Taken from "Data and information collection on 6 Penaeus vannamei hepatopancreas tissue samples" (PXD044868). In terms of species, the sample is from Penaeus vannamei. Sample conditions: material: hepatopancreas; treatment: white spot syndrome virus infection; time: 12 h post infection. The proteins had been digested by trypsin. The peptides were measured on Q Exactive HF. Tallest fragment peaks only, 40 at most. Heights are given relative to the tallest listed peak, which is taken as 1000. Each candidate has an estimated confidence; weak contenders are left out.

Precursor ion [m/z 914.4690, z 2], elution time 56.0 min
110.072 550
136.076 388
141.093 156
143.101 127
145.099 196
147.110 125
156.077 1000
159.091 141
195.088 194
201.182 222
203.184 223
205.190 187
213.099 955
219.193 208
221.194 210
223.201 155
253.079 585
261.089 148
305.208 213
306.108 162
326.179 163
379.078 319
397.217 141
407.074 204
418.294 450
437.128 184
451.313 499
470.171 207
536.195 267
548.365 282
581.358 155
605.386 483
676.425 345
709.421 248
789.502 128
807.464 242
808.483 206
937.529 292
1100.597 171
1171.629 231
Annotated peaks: 156.077 is y1 +H; 213.099 is y2 +G; 326.179 is y3 +I; 397.217 is y4 +A; 418.294 is b1 +(itraq8)-L; 581.358 is b2 +Y; 709.421 is b3 +Q; 808.483 is b4 +V; 937.529 is b5 +E; 1100.597 is b6 +Y; 1171.629 is b7 +A; 195.088 is y2-18; 261.089 is internal ME; 110.072 is imm(H); 136.076 is imm(Y)
Proposed peptide: (itraq8)-LYQVEYAMEAIGH, probability 99%
Calculated monoisotopic mass: 1826.9180 Da
Precursor mass error: +3.0 ppm
Share of listed intensity explained: 47%
Species: Penaeus vannamei
Precursor neutral mass: 1826.923 Da
Specificity: one end was not made by the enzyme
Stretches of unproven order: M8-E9